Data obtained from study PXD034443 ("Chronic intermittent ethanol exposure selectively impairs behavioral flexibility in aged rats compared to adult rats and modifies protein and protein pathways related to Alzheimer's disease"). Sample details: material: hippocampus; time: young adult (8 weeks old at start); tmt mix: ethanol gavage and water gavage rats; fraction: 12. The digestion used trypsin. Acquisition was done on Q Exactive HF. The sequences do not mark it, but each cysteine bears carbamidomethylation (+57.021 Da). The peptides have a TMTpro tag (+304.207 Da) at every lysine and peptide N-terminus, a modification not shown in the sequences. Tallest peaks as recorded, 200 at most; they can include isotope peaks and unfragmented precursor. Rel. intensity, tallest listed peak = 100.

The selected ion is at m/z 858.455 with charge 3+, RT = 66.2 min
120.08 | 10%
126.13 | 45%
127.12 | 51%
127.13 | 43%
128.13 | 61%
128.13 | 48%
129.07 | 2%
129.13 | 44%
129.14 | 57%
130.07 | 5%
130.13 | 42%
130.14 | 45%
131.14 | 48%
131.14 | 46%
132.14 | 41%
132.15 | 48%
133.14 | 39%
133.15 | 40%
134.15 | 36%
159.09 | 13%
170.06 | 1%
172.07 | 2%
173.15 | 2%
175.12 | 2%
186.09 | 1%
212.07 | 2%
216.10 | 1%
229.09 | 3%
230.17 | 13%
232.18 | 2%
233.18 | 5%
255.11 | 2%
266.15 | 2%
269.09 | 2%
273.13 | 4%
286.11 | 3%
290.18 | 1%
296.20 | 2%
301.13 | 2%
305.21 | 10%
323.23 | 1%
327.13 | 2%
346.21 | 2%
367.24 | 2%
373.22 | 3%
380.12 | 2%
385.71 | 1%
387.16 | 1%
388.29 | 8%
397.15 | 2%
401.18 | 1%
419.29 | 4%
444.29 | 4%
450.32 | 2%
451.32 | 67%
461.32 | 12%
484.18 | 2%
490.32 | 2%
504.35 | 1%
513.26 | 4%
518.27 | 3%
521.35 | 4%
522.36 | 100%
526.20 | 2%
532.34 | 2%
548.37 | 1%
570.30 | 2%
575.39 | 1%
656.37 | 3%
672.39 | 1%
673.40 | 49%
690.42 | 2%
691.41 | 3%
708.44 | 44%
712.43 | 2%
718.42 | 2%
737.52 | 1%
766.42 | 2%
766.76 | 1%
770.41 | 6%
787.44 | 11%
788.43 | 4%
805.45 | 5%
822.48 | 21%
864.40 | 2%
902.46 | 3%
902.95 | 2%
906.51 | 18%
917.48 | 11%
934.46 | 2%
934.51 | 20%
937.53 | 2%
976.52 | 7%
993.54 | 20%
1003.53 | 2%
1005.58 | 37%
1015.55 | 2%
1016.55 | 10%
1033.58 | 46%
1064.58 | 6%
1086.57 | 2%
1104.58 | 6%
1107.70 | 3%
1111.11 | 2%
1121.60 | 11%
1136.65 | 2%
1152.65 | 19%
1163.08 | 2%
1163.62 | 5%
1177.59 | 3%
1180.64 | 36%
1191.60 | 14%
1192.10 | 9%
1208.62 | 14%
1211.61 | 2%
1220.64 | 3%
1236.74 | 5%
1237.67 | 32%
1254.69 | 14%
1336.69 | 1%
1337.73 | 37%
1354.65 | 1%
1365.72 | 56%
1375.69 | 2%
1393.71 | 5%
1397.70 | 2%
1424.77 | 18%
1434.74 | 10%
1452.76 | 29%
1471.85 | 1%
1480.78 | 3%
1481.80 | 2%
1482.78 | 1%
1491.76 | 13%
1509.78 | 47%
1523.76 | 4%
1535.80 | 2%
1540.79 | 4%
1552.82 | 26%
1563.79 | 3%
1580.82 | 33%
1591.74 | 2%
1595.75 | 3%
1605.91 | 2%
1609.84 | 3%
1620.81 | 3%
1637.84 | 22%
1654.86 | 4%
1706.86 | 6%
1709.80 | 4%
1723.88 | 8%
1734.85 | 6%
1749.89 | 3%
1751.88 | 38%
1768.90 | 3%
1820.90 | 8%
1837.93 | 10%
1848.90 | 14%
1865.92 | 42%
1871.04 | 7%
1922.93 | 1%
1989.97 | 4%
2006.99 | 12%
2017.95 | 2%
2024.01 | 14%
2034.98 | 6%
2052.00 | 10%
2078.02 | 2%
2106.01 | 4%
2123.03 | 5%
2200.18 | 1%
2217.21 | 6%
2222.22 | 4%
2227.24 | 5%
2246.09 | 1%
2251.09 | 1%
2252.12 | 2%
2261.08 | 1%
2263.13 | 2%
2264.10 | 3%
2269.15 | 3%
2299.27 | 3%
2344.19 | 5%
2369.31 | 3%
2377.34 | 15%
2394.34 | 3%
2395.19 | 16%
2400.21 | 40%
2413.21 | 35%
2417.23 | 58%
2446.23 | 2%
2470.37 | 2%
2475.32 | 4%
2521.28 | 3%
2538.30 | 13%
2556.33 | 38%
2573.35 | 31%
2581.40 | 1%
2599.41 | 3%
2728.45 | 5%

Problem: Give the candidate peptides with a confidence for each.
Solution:
1. RPDNFVFGQSGAGNNWAK (99%)

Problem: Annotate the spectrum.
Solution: 451.32 = y1 | 522.36 = y2 | 708.44 = y3 | 822.48 = y4 | 993.54 = y6 | 1064.58 = y7 | 1121.60 = y8 | 1208.62 = y9 | 1336.69 = y10 | 1393.71 = y11 | 1540.79 = y12 | 461.32 = b1 | 673.40 = b3 | 787.44 = b4 | 934.51 = b5 | 1033.58 = b6 | 1180.64 = b7 | 1237.67 = b8 | 1365.72 = b9 | 1452.76 = b10 | 1509.78 = b11 | 1580.82 = b12 | 1637.84 = b13 | 1751.88 = b14 | 1865.92 = b15 | 2052.00 = b16 | 2123.03 = b17 | 504.35 = y2-H2O | 690.42 = y3-H2O | 691.41 = y3-NH3 | 346.21 = y3-NH3(2+) | 805.45 = y4-NH3 | 976.52 = y6-NH3 | 1104.58 = y8-NH3 | 1191.60 = y9-NH3 | 1375.69 = y11-H2O | 1523.76 = y12-NH3 | 1768.90 = y14-H2O | 656.37 = b3-NH3 | 770.41 = b4-NH3 | 385.71 = b4-NH3(2+) | 917.48 = b5-NH3 | 1016.55 = b6-NH3 | 1163.62 = b7-NH3 | 1220.64 = b8-NH3 | 1434.74 = b10-H2O | 1491.76 = b11-H2O | 1563.79 = b12-NH3 | 1620.81 = b13-NH3 | 1734.85 = b14-NH3 | 1848.90 = b15-NH3 | 2034.98 = b16-NH3 | 2106.01 = b17-NH3 | 906.51 = a5 | 1005.58 = a6 | 1152.65 = a7 | 1337.73 = a9 | 1424.77 = a10 | 1552.82 = a12 | 1609.84 = a13 | 1723.88 = a14 | 1837.93 = a15 | 2024.01 = a16 | 2573.35 = precursor | 129.07 = int(GA) | 172.07 = int(GN) | 186.09 = int(GQ) | 216.10 = int(QS) | 229.09 = int(NN) | 273.13 = int(NW-CO) | 286.11 = int(GNN) | 301.13 = int(NW) | 327.13 = int(PDN) | 120.08 = immonium F | 159.09 = immonium W | 305.21 = intact tag | 126.13 = reporter ion | 127.12 = reporter ion | 127.13 = reporter ion | 128.13 = reporter ion | 128.13 = reporter ion | 129.13 = reporter ion | 129.14 = reporter ion | 130.13 = reporter ion | 130.14 = reporter ion | 131.14 = reporter ion | 131.14 = reporter ion | 132.14 = reporter ion | 132.15 = reporter ion | 133.14 = reporter ion | 133.15 = reporter ion | 134.15 = reporter ion

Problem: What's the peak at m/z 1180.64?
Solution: The peak at m/z 1180.64 comes from b7, that is, the first 7 residues (RPDNFVF), charge 1+.